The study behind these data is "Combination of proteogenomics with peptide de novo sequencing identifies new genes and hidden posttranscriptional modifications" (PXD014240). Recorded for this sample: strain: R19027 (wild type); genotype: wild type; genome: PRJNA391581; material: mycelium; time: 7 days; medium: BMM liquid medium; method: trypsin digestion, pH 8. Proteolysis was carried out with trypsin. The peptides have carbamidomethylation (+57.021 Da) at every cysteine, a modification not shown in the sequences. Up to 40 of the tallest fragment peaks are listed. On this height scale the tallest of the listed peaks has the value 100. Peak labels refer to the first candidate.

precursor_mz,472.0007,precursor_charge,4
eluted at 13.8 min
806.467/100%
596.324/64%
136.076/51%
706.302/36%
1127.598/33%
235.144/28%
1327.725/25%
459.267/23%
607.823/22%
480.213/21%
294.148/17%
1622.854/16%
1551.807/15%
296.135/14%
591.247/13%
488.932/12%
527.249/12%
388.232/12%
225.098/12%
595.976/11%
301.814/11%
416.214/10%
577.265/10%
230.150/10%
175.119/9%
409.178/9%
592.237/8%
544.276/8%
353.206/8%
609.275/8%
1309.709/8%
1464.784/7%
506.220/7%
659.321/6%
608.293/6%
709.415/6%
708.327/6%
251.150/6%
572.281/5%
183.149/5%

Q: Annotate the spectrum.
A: 175.119 is y1 +R, 388.232 is y4 +AAA, 459.267 is y5 +A, 596.324 is y6 +H, 709.415 is y7 +L, 806.467 is y8 +P, 1127.598 is y11 +PSH, 607.823 is y12^2 +S, 1327.725 is y13 +L, 1464.784 is y14 +H, 488.932 is y14^3, 1551.807 is y15 +S, 1622.854 is y16 +A, 595.976 is y17^3 +Y, 1309.709 is y13-H2O, 235.144 is a2, 225.098 is int SH, 251.150 is int HL, 296.135 is int ASH, 136.076 is Imm-Y

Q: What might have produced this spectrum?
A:
1. VYASHLSPSHPLHAAAAR, probability 99%

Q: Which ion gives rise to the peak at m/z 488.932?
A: The ion observed at m/z 488.932 is y14^3. It represents the last 14 residues (HLSPSHPLHAAAAR), charge 3+.

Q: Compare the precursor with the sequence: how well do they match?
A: Expected m/z 472.0011; deviation -0.9 ppm.

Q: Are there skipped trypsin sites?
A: None were missed.

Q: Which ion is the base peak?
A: At m/z 806.467 the ion is y8, which denotes the last 8 residues (PLHAAAAR), charge 1+.